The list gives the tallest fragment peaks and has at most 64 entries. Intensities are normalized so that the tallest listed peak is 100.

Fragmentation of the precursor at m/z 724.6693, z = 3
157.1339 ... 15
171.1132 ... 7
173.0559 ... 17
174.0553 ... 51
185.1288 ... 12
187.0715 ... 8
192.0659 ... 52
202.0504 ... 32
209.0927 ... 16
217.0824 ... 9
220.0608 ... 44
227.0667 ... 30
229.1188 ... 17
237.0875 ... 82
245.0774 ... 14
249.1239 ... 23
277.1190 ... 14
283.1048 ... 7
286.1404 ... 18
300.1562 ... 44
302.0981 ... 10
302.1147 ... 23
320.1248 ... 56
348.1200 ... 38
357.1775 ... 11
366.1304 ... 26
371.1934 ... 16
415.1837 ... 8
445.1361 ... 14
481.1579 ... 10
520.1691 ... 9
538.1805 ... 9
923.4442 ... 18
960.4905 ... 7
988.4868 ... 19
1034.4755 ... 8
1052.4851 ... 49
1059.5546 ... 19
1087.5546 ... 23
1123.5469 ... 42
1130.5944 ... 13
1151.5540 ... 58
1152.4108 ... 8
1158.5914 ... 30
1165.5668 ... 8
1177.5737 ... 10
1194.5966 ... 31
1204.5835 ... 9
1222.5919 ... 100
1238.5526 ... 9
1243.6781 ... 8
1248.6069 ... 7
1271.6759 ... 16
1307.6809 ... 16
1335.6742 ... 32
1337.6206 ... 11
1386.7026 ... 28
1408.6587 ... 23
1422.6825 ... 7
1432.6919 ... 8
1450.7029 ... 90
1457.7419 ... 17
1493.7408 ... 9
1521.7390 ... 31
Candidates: {"FEKRM[Oxidation]SQEVAIDALGDEW[Dioxidation]": "90%"}
Mods: oxidation on M5 and dioxidation on W18; Error: +0.9 ppm; Share of listed intensity explained: 69%; Source protein: Small ribosomal subunit protein eS6 (rps-6, Q9NEN6); Organism: Caenorhabditis elegans; Observed mass: 2170.986 Da; Order not fixed by the main ion series: F1-E2, K3-Q7
Identified fragments: 157.13 = internal AI-28, 171.11 = internal VA, 173.06 = internal GD, 185.13 = internal AI, 187.07 = internal DA, 217.08 = internal DE-28, 227.07 = internal DE-18, 229.12 = internal EV, 237.09 = y1, 245.08 = internal DE, 249.12 = a2, 277.12 = b2, 286.14 = internal LGD, 300.16 = internal EVA, 302.10 = internal GDE, 348.12 = y2-18, 357.18 = internal QEV, 366.13 = y2, 371.19 = internal AIDA, 415.18 = internal LGDE, 481.16 = y3, 520.17 = y4-18, 538.18 = y4, 923.44 = b7, 988.49 = b8-64, 1034.48 = b8-18, 1052.49 = b8, 1087.55 = b9-64, 1151.55 = b9, 1158.59 = b10-64, 1194.60 = a10, 1204.58 = b10-18, 1222.59 = b10, 1271.68 = b11-64, 1307.68 = a11, 1335.67 = b11, 1386.70 = b12-64, 1432.69 = b12-18, 1450.70 = b12, 1457.74 = b13-64, 1493.74 = a13, 1521.74 = b13

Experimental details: Species sampled: Caenorhabditis elegans. Recorded for this sample: strain: syp-4::ha(ie29); gfp::cosa-1(meIs8); genotype: HA-tagged SYP-4, GFP-tagged COSA-1; material: meiotic nuclei from germline; time: young adult (48 hours after L1); medium: peptone-enriched nematode growth medium with E. coli OP50; treatment: bait: anti-HA antibody (SYP-4::HA); extract: anti-HA immunoprecipitation, in-gel digestion. Protein digestion was performed with chymotrypsin.